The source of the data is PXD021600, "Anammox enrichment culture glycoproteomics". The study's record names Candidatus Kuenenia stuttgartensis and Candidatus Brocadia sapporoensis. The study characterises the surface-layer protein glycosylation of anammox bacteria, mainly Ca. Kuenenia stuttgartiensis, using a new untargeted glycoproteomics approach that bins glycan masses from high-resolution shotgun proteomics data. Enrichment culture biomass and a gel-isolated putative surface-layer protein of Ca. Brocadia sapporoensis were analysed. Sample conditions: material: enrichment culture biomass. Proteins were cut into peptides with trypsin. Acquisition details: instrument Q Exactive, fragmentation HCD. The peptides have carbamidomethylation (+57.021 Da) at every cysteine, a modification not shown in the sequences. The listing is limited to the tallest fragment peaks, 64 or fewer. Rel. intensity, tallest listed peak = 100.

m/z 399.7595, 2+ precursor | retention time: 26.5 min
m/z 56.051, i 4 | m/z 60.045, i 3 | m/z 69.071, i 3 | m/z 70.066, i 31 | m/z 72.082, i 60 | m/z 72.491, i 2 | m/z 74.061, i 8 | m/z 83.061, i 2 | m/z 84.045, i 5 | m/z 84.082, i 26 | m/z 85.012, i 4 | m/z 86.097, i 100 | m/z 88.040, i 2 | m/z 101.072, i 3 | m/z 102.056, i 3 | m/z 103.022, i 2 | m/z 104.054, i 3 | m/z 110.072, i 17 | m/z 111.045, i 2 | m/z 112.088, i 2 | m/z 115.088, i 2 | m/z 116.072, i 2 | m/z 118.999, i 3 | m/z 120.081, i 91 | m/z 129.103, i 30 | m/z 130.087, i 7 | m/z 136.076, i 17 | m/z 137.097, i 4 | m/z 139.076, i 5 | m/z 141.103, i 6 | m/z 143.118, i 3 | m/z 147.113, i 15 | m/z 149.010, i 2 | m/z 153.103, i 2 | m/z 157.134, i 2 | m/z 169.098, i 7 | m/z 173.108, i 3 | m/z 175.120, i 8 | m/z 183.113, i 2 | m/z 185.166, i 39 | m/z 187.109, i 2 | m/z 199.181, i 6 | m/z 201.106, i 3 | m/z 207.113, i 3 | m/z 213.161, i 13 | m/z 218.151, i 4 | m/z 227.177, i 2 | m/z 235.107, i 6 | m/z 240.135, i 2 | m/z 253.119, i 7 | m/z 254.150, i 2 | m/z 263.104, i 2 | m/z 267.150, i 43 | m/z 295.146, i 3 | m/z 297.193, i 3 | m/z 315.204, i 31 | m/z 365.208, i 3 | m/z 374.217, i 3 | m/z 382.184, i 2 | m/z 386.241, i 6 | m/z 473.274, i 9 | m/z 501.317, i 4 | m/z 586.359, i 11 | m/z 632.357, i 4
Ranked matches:
  VLLSAPAK (80%)
  VILSAPAK (15%)
Mass alone cannot separate the I and L versions.
Precursor neutral mass: 797.504 Da
Annotation (first sequence): 147.113 = y1 +K; 218.151 = y2 +A; 315.204 = y3 +P; 386.241 = y4 +A; 473.274 = y5 +S; 586.359 = y6 +L; 213.161 = b2 +VL; 129.103 = y1-H2O; 130.087 = y1-NH3; 297.193 = y3-H2O; 185.166 = a2; 141.103 = internal AP-CO; 169.098 = internal AP; 199.181 = internal LL-CO; 227.177 = internal LL; 240.135 = internal APA; 60.045 = imm(S); 70.066 = imm(P); 72.082 = imm(V); 84.082 = imm(K-NH3); 86.097 = imm(L/I)